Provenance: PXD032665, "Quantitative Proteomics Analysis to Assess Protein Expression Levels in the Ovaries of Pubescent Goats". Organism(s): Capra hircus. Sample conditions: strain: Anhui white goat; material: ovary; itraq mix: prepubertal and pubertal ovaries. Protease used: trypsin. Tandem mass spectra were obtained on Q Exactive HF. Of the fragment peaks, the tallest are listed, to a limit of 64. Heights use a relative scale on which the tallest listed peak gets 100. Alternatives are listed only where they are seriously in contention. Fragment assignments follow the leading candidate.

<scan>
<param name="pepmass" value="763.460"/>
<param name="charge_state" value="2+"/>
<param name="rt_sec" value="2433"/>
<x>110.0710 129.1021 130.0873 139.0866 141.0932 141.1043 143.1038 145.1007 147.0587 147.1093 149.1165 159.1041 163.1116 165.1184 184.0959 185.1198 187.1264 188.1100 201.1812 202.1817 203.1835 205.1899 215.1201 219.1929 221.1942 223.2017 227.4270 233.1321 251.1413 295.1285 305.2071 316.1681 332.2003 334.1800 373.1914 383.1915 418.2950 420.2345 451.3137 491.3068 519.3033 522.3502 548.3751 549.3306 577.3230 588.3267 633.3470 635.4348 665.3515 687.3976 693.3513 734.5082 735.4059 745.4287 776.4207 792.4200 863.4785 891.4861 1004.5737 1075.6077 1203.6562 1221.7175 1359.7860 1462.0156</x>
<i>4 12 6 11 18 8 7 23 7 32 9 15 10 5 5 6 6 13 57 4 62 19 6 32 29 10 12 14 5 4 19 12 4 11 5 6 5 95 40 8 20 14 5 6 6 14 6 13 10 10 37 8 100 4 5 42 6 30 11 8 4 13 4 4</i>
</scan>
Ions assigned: 451.3137: y1; 522.3502: y2; 635.4348: y3; 734.5082: y4; 420.2345: b1; 519.3033: b2; 693.3513: b3; 792.4200: b4; 891.4861: b5; 1004.5737: b6; 1075.6077: b7; 491.3068: a2; 665.3515: a3; 373.1914: internal VC(pam)V
Potential peptides:
- (itraq8)-DVC(pam)VVLAK(itraq8) (0.90)
Elemental formula: C54[13C]14H120N16[15N]2O18S; Monoisotopic mass: 1524.9159 Da; Intensity explained: 33%; Bond coverage: 7 of 7; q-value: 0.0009